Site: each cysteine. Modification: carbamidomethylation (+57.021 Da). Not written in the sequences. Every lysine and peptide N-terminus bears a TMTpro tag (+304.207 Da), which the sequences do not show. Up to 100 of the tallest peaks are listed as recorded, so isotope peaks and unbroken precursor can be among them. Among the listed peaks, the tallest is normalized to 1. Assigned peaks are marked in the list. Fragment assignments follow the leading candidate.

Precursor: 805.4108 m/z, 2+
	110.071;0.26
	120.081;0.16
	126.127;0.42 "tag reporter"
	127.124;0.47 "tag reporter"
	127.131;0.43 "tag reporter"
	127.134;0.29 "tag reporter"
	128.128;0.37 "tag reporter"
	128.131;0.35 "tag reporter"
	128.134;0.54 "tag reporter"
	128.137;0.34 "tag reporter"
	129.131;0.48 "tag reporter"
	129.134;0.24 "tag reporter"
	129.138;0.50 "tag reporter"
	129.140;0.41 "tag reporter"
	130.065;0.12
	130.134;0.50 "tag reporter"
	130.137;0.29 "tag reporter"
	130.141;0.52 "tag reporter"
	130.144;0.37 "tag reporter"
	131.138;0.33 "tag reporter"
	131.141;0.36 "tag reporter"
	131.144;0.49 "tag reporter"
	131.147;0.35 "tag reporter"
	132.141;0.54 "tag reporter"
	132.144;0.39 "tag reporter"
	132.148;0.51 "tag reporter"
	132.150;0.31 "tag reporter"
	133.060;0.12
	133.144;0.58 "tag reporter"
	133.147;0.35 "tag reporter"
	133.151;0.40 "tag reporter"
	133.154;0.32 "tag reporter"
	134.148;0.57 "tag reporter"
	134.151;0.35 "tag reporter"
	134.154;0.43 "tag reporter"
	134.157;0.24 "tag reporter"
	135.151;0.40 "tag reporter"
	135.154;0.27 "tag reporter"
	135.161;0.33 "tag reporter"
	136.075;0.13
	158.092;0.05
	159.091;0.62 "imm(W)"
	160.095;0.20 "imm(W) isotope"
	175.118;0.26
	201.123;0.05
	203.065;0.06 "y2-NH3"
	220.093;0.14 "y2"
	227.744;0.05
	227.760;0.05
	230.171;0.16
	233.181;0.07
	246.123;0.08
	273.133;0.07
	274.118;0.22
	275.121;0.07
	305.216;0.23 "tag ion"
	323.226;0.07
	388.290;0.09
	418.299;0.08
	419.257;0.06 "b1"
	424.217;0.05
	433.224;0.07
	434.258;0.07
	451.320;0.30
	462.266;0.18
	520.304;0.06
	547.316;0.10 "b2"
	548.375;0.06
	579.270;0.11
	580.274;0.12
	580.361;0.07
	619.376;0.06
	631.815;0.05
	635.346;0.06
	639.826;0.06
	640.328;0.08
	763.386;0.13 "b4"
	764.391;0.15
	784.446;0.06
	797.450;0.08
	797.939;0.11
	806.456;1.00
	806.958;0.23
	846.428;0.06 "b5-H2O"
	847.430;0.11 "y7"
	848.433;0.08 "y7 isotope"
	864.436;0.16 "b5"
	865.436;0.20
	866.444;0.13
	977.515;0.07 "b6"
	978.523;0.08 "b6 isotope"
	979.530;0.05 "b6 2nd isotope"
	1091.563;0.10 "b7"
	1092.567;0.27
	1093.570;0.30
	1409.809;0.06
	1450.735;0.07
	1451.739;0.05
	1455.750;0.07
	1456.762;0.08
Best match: NQSETLNWLSN
Certainty: 99%
Modifications: only the fixed ones
Molecular formula: C63[13C]7H109N17[15N]2O24
Matched intensity: 72%
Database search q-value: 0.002
Species: Homo sapiens
Termini: one end was not made by the enzyme
Order not shown by the fragments: S3-E4, W8-L9, S10-N11

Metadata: Sample origin: Homo sapiens. The study extends TMTpro isobaric tagging to a 35-plex set by adding deuterium-containing reporter variants, normalising non-deuterated and deuterated channels as separate sub-plexes joined by a bridge channel. The approach was applied to compare protein expression between human cell lines and to a cysteine chemoproteomics experiment for compounds binding Pin1 cysteine-113. The sample: material: cells. The proteins were cleaved with trypsin. Fragmentation type: HCD.